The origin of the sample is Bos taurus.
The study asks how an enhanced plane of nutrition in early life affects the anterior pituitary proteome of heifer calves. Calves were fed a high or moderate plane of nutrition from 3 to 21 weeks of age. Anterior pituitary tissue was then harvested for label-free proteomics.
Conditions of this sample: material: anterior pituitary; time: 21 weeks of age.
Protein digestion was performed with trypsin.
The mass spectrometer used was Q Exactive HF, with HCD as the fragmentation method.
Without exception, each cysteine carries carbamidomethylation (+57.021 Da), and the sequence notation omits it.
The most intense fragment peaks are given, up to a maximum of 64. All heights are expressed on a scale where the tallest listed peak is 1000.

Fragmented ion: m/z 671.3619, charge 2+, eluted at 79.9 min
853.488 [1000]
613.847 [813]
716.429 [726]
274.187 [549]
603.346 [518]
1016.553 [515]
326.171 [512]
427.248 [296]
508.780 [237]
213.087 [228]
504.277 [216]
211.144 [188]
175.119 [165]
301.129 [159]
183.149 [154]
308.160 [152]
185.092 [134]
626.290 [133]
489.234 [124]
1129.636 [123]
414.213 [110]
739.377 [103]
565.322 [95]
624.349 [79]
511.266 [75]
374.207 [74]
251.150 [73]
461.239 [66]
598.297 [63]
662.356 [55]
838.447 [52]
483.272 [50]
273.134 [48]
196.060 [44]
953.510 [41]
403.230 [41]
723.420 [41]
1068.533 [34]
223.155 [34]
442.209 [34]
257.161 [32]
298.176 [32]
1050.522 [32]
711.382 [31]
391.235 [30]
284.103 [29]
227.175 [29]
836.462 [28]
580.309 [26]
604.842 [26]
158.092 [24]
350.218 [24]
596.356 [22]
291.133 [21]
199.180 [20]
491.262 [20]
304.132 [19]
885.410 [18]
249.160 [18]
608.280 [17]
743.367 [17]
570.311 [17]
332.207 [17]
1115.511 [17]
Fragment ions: 175.119 (y1+), 274.187 (y2+), 403.230 (y3+), 504.277 (y4+), 603.346 (y5+), 716.429 (y6+), 853.488 (y7+), 427.248 (y7++), 1016.553 (y8+), 508.780 (y8++), 1129.636 (y9+), 565.322 (y9++), 613.847 (y10++), 213.087 (b2+), 326.171 (b3+), 489.234 (b4+), 626.290 (b5+), 739.377 (b6+), 838.447 (b7+), 1068.533 (b9+), 158.092 (y1-NH3+), 257.161 (y2-NH3+), 836.462 (y7-NH3+), 604.842 (y10-H2O++), 308.160 (b3-H2O+), 608.280 (b5-H2O+), 1050.522 (b9-H2O+), 185.092 (a2+), 298.176 (a3+), 461.239 (a4+), 598.297 (a5+), 711.382 (a6+), 662.356 (precursor-H2O++), 183.149 (internal PL-CO), 211.144 (internal PL), 223.155 (internal HL-CO), 251.150 (internal HL), 273.134 (internal YH-CO), 301.129 (internal YH), 350.218 (internal HLV), 374.207 (internal PLY), 414.213 (internal LYH), 511.266 (internal PLYH), 624.349 (internal PLYHL), 723.420 (internal PLYHLV)
Call: DPLYHLVTEVR
Reliability: 0.99
PTMs: none
Calculated monoisotopic mass: 1340.7089 Da
Precursor mass error: +0.3 ppm
Explained intensity: 94%
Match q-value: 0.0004
Neutral mass: 1340.709 Da
Cleavage: one end was not made by the enzyme
Residues whose order the peaks leave open: none